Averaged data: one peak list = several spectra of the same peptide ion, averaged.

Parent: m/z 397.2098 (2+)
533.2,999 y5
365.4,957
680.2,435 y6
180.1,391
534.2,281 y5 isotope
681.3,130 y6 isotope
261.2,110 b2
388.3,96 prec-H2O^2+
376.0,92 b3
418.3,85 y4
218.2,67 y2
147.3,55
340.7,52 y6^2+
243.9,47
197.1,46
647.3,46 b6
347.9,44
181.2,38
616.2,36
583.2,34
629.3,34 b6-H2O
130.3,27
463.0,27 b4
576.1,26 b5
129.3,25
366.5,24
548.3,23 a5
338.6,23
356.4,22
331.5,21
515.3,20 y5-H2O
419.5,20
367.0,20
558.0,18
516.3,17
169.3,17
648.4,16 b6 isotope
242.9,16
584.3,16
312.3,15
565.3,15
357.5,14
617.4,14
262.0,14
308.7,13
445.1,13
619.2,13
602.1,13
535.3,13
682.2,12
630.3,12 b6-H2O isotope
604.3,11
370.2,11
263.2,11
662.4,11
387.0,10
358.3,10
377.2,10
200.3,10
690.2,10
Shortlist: {"LM[+15.9949]DSIAK": "high, 99%"}
PTMs: oxidation on M2
Formula: C33H60N8O12S
Backbone bonds with an ion: 6 of 6

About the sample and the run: Sampled organism(s): Escherichia coli. The spectra were recorded with CID fragmentation. Fragments were measured at unit resolution, so match them within 0.5 m/z.